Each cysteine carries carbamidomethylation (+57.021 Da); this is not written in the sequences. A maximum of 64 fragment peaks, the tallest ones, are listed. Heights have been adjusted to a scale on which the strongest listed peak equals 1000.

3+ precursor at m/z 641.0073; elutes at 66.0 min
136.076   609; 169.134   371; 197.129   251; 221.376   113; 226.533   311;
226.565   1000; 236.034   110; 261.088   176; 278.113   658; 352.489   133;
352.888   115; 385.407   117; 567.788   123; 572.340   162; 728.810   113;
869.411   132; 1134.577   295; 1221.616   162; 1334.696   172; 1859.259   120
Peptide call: YNLPVLSPVDNEGKFTK (90%)
Modifications: none | Monoisotopic mass: 1919.9993 Da | Intensity explained: 54% | Cleavages seen: 4 of 16 | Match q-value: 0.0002 | Protein's organism: Fervidobacterium gondwanense | Order not shown by the fragments: Y1-N2, L3-V5, P8-K17
What each peak is: Imm-Y at 136.076, int PV-CO at 169.134, int PV at 197.129, b2-NH3 at 261.088, b2 at 278.113, y10^2 at 567.788, y10 at 1134.577, y11 at 1221.616, y12 at 1334.696

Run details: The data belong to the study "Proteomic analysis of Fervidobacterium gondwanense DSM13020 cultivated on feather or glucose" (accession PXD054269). The material is from Fervidobacterium gondwanense DSM 13020. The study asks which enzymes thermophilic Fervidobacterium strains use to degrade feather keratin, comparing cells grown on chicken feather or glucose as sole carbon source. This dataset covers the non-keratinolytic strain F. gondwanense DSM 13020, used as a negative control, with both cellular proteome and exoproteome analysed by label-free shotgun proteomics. Conditions of this sample: strain: DSM 13020; genome: CP126501. Proteolysis: trypsin. Data were collected on Orbitrap Exploris 480.